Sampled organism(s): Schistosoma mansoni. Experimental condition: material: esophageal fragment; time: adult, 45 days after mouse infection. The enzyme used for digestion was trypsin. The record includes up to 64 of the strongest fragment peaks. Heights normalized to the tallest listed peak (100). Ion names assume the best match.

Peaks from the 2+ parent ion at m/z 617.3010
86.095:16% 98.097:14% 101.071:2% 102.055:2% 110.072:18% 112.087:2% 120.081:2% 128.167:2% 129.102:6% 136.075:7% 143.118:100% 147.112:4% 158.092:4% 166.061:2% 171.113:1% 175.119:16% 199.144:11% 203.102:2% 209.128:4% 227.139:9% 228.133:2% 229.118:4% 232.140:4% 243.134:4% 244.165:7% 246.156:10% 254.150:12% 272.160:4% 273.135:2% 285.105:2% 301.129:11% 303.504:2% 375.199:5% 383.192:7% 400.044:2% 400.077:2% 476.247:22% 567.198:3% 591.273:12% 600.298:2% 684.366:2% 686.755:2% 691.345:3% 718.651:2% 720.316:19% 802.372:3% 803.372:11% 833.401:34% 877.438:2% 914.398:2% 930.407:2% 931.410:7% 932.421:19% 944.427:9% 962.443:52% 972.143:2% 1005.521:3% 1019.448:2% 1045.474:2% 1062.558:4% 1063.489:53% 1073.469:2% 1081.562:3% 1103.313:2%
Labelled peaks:
y1 +R: 175.119
y3 +AE: 375.199
y4 +T: 476.247
y5 +D: 591.273
y6 +E: 720.316
y7 +L: 833.401
y8 +E: 962.443
y9 +T: 1063.489
b1 +(+57.02)-I: 171.113
b2 +T: 272.160
y1-NH3: 158.092
y8-H2O: 944.427
y9-H2O: 1045.474
b2-H2O: 254.150
b3-H2O: 383.192
a1: 143.118
a2: 244.165
int. EL: 243.134
immonium L/I: 86.095
immonium E: 102.055
immonium R-NH3: 112.087
ID: (+57.02)-ITELEDTAER
Confidence: 85%
Not ruled out: anything else 15%
Intensity explained: 66%
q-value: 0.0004
Measured neutral mass: 1232.587 Da